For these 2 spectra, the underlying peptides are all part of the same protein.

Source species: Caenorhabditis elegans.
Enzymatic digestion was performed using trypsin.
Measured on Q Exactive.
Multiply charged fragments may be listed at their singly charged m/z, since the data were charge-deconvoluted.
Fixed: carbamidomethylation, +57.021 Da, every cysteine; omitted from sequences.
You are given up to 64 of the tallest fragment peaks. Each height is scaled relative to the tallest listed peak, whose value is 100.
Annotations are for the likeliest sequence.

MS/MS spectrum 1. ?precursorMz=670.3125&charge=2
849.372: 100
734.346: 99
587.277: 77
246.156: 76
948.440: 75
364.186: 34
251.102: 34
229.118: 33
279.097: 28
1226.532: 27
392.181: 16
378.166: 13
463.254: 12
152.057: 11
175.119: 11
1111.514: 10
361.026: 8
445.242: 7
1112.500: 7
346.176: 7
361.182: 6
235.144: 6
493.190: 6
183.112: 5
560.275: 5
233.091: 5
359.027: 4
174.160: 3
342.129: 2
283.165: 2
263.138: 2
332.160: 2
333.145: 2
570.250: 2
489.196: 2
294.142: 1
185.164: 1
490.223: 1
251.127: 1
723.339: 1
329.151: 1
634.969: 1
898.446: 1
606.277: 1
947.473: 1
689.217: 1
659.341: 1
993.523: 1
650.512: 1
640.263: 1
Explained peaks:
175.12,y1
229.12,b2
235.14,internal YV-CO
246.16,y2
251.10,internal N(deam)Y-CO
263.14,internal YV
279.10,internal N(deam)Y
294.14,y5++
342.13,internal PED
361.18,y3
364.19,a3
378.17,internal N(deam)YV
392.18,b3
489.20,internal DFPE
490.22,y4
493.19,internal N(deam)YVD
570.25,y5-NH3
587.28,y5
606.28,b5
734.35,y6
849.37,y7
948.44,y8
1111.51,y9
1226.53,y10
Sequence: LN(deam)YVDFPEDAR (confidence 99%)

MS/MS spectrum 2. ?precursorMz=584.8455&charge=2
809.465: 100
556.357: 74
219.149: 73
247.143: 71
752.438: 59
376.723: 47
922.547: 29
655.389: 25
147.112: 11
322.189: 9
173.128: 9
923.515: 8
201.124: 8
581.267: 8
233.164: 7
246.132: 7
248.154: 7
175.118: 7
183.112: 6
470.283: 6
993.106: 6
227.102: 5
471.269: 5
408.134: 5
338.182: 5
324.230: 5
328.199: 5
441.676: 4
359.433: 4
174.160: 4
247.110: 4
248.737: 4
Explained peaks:
175.12,y1
219.15,a2
247.14,b2
328.20,y6++
376.72,y7++
655.39,y6
752.44,y7
809.47,y8
922.55,y9
Sequence: VFIGPPAQAIR (confidence 99%)

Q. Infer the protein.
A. Methylcrotonoyl-CoA carboxylase subunit alpha, mitochondrial (mccc-1, O45430).

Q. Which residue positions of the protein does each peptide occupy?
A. VFIGPPAQAIR (118-128), LNYVDFPEDAR (373-383).

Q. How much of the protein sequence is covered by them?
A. The peptides include 22 of the 671 residues of the protein (3%).